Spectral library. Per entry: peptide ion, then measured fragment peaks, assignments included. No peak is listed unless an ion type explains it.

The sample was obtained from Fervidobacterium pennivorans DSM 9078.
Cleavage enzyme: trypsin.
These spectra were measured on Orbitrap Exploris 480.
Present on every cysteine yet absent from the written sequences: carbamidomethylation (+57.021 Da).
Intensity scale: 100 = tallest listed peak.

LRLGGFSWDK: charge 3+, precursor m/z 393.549
[
• 120.081:100 imm F
• 129.102:18 y1-H2O
• 130.086:9 y1-NH3
• 147.113:17 y1
• 159.092:9 imm W
• 171.113:2 int(LG)
• 177.102:6 int(GF-CO)
• 205.097:2 int(GF)
• 216.099:3 y3-NH3++
• 244.130:3 y2-H2O
• 245.112:2 y2-NH3
• 246.123:9 int(SW-CO)
• 253.166:13 b2-NH3
• 262.140:28 y2
• 268.130:3 y4++
• 270.192:7 b2
• 274.118:6 int(SW)
• 302.112:2 int(WD)
• 384.235:2 int(RLGG)
• 389.145:3 int(SWD)
• 431.195:2 y3-NH3
• 440.298:4 b4
• 448.218:13 y3
• 469.325:13 a5
• 497.319:40 b5
• 517.237:1 y4-H2O
• 533.278:2 y9++
• 535.251:24 y4
• 616.393:13 a6
• 644.388:10 b6
• 682.318:2 y5
• 713.415:2 b7-H2O
• 731.424:1 b7
]
How sure: high

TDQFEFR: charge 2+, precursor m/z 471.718
[
• 120.081:100 imm F
• 158.092:13 y1-NH3
• 175.120:52 y1
• 189.086:21 a2
• 199.071:8 b2-H2O
• 217.082:21 b2
• 322.189:30 y2
• 451.230:23 y3
• 598.296:36 y4
• 726.347:26 y5
• 841.391:15 y6
]
How sure: high

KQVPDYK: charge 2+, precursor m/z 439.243
[
• 129.102:100 y1-H2O
• 130.087:19 y1-NH3
• 136.076:14 imm Y
• 147.113:35 y1
• 239.150:6 b2-H2O
• 240.135:12 b2-NH3
• 257.162:3 b2
• 292.166:5 y2-H2O
• 310.177:36 y2
• 312.154:5 int(VPD)
• 356.230:8 b3
• 376.151:5 int(PDY)
• 522.257:17 y4
• 568.310:8 b5
• 621.324:8 y5
• 732.363:6 y6-NH3
]
How sure: high

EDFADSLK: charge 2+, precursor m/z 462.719
[
• 120.081:100 imm F
• 129.102:61 y1-H2O
• 130.086:17 y1-NH3
• 147.113:31 y1
• 217.080:8 a2
• 227.066:8 b2-H2O
• 242.185:3 y2-H2O
• 245.075:6 b2
• 260.197:10 y2
• 274.101:3 int(ADS)
• 340.686:3 y6++
• 347.229:12 y3
• 364.151:4 a3
• 374.135:7 b3-H2O
• 392.147:4 b3
• 444.243:3 y4-H2O
• 515.283:3 y5-H2O
• 533.293:28 y5
• 680.363:12 y6
• 795.383:4 y7
]
How sure: high